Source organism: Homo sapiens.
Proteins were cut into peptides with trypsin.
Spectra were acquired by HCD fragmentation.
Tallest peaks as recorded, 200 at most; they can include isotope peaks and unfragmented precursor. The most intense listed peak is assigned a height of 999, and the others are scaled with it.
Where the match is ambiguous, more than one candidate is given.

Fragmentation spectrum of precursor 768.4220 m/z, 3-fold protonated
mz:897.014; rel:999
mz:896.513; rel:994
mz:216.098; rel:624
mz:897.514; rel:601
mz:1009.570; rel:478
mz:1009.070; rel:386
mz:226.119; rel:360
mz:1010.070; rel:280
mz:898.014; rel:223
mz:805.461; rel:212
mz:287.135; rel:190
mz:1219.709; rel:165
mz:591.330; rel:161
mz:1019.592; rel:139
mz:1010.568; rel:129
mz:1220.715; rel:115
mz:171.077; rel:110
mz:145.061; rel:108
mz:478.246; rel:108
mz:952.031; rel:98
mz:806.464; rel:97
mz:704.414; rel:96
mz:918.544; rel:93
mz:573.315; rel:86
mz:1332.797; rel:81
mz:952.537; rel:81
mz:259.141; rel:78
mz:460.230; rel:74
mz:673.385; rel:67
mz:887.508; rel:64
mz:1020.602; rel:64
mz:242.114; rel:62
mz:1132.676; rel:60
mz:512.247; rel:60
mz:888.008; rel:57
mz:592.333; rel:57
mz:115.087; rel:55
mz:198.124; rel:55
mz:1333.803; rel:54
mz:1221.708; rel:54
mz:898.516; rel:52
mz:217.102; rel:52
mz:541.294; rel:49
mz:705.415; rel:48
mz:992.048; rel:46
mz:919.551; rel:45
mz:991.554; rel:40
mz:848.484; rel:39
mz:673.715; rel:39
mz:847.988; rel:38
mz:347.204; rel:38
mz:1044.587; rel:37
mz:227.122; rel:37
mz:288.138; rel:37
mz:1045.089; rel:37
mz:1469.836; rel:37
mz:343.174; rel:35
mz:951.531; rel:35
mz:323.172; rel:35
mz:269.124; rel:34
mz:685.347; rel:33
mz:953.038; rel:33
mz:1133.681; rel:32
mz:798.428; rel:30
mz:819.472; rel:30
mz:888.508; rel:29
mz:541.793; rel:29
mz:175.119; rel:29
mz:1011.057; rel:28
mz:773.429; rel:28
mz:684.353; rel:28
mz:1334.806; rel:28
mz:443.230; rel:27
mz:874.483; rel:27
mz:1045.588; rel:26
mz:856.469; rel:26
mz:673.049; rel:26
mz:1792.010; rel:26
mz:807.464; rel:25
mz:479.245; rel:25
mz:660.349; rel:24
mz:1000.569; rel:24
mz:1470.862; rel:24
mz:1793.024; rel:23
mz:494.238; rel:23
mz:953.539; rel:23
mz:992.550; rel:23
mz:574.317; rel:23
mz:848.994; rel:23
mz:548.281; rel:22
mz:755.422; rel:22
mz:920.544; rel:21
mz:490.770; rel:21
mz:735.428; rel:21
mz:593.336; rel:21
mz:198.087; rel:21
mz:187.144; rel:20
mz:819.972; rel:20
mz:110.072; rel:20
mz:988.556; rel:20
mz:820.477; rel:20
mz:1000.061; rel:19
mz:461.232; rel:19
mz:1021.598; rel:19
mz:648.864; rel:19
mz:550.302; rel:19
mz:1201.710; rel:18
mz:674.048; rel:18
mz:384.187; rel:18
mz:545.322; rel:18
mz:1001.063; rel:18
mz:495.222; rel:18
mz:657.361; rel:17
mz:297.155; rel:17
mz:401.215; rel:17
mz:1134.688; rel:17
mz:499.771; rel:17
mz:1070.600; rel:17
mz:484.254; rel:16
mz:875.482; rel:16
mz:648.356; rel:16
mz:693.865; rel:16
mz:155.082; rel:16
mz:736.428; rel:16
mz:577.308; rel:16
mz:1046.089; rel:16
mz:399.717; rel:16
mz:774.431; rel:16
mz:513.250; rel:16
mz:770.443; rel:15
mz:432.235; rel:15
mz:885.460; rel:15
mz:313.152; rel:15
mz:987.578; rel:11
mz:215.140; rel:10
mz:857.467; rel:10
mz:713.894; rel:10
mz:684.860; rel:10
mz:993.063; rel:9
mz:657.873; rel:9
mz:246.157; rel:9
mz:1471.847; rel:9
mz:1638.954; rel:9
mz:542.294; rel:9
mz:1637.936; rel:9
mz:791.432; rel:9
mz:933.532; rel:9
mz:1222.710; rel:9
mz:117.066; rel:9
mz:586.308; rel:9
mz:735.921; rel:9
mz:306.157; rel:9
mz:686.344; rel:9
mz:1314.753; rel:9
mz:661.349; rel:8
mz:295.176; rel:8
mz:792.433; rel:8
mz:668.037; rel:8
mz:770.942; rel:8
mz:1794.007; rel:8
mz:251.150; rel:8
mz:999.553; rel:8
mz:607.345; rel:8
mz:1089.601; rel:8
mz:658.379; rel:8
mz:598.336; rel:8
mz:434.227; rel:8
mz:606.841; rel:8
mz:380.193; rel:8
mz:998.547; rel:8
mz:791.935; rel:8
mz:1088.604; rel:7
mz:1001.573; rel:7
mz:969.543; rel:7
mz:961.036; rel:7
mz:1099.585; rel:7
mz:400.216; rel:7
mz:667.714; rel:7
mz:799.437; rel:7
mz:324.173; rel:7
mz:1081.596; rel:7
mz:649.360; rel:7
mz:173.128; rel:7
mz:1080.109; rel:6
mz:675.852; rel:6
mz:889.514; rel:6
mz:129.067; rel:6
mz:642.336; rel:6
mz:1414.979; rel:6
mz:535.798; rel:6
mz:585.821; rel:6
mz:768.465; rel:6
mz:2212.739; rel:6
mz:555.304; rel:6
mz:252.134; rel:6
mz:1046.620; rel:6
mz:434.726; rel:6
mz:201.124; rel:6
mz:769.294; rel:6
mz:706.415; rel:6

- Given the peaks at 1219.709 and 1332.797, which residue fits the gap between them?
  A residue mass of 113.084, that of leucine or isoleucine (L/I), matches the observed gap of 113.088.

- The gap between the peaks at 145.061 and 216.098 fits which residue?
  The gap is 71.037, which matches alanine (A), residue mass 71.037.

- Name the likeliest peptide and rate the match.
  SGAAPQPGPAHLSLTITLLMTAR
Confidence in the match: 99%
Other candidates: none

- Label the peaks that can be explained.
  897.014 is y17++ isotope, 896.513 is y17++, 216.098 is b3+, 897.514 is y17++ 2nd isotope, 1009.570 is y19++ isotope, 1009.070 is y19++, 226.119 is int(PQ), 1010.070 is y19++ 2nd isotope, 898.014 is y17++ 3rd isotope, 805.461 is y7+, 287.135 is b4+, 1219.709 is y11+, 591.330 is y5+, 1019.592 is y9+, 1010.568 is y19++ 3rd isotope, 1220.715 is y11+ isotope, 145.061 is b2+, 478.246 is y4+, 952.031 is y18-NH3++, 806.464 is y7+ isotope, 704.414 is y6+, 918.544 is y8+, 573.315 is y5-H2O+, 1332.797 is y12+, 952.537 is y18-NH3++ isotope, 259.141 is a4+, 460.230 is y4-H2O+, 887.508 is y17-H2O++, 1020.602 is y9+ isotope, 1132.676 is y10+, 512.247 is b6+, 888.008 is y17-H2O++ isotope, 592.333 is y5+ isotope, 198.124 is int(PQ-CO), 1333.803 is y12+ isotope, 1221.708 is y11+ 2nd isotope, 217.102 is b3+ isotope, 705.415 is y6+ isotope, 919.551 is y8+ isotope, 848.484 is y16++ isotope, 847.988 is y16++, 347.204 is y3+, 1044.587 is y20++, 227.122 is int(PQ) isotope, 288.138 is b4+ isotope, 1045.089 is y20++ isotope, 951.531 is y18-H2O++, 323.172 is int(PQP), 269.124 is b4-H2O+, 953.038 is y18-NH3++ 2nd isotope, 1133.681 is y10+ isotope, 819.472 is y15++, 888.508 is y17-H2O++ 2nd isotope, 175.119 is y1+, 684.353 is b15-H2O++, 1334.806 is y12+ 2nd isotope, 1045.588 is y20++ 2nd isotope, 1792.010 is y17+, 807.464 is y7+ 2nd isotope, 479.245 is y4+ isotope, 1000.569 is y19-H2O++ isotope, 1793.024 is y17+ isotope, 494.238 is b6-H2O+, 953.539 is y18-NH3++ 3rd isotope, 574.317 is y5-H2O+ isotope, 548.281 is int(PQPGPA), 735.428 is y13++, 593.336 is y5+ 2nd isotope, 198.087 is b3-H2O+, 187.144 is int(LT-CO), 819.972 is y15++ isotope, 110.072 is immonium H, 820.477 is y15++ 2nd isotope, 1000.061 is y19-H2O++, 461.232 is y4-H2O+ isotope, 1021.598 is y9+ 2nd isotope, 1201.710 is y11-H2O+, 384.187 is b5+, 1001.063 is y19-H2O++ 2nd isotope, 495.222 is b6-NH3+, 297.155 is int(APQ), 1134.688 is y10+ 2nd isotope, 484.254 is a6+, 155.082 is int(PG), 1046.089 is y20++ 3rd isotope, 513.250 is b6+ isotope, 215.140 is int(LT), 684.860 is b15-H2O++ isotope, 246.157 is y2+, 1637.936 is y15+, 791.432 is b17-H2O++, 1222.710 is y11+ 3rd isotope, 117.066 is a2+, 306.157 is int(PAH), 792.433 is b17-H2O++ 2nd isotope, 251.150 is int(HL), 380.193 is int(PQPG), 791.935 is b17-H2O++ isotope, 1001.573 is y19-H2O++ 3rd isotope, 324.173 is int(PQP) isotope, 173.128 is int(LS-CO), 1080.109 is y21++, 129.067 is int(GA), 252.134 is int(PGP), 201.124 is int(LS), 706.415 is y6+ 2nd isotope

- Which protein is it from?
  Urokinase plasminogen activator surface receptor (PLAUR, Q03405), residues 304 to 326.

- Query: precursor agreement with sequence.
  From the calculated m/z, 768.4229, an error of -1.1 ppm follows.

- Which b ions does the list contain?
  b2, b3, b4, b5 and b6.

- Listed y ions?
  y1, y2, y3, y4, y5, y6, y7, y8, y9, y10, y11, y12, y13, y15, y16, y17, y19, y20 and y21.